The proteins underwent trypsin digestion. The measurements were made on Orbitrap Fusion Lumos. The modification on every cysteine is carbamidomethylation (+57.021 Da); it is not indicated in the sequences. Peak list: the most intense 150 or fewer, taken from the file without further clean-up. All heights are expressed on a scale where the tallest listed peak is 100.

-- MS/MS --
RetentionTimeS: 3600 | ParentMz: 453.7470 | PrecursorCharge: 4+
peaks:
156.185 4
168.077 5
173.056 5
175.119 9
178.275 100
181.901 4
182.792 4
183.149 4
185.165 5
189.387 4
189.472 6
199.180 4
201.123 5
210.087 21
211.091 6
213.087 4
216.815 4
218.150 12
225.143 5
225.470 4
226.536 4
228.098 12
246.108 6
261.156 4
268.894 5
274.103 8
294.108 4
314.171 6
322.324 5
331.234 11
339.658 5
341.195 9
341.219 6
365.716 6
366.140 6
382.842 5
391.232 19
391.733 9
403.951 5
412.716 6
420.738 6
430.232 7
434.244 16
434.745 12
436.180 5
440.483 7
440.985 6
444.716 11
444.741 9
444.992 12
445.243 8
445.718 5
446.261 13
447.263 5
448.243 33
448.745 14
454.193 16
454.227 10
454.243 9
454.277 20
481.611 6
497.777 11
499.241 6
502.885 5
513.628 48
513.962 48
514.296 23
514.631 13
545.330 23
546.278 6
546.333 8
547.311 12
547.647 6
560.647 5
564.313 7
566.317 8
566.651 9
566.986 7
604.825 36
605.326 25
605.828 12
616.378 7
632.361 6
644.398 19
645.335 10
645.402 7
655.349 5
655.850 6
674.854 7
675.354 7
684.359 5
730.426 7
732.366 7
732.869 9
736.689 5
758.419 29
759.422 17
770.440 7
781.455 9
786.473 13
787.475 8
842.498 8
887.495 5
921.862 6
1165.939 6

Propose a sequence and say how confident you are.
DGTPIRDYIHVVDLAK
ID confidence: almost certain, 99%

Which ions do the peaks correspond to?
513.628  y13+++
513.962  y13+++ M+1
758.419  PIRDYI internal
545.330  y5+
514.296  y13+++ M+2
391.232  y7++
644.398  y6+
759.422  PIRDYI internal M+1
446.261  y4+
514.631  y13+++ M+3
218.150  y2+
547.311  y14+++
331.234  y3+
645.335  PIRDY internal
732.869  b13-H2O++ M+1
391.733  y7++ M+1
566.651  y15+++ M+1
781.455  y7+
566.317  y15+++
546.333  y5+ M+1
274.103  b3+
674.854  b12-H2O++
645.402  y6+ M+1
732.366  b13-H2O++
566.986  y15+++ M+2
675.354  b12-H2O++ M+1
246.108  a3+
547.647  y14+++ M+1
314.171  VVD internal
447.263  y4+ M+1
201.123  y2-NH3+
173.056  b2+
261.156  y7+++

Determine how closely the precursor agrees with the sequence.
The m/z should be 453.7467 in theory, so the error is +0.6 ppm.

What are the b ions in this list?
b2 and b3.

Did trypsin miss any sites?
1, located after R6.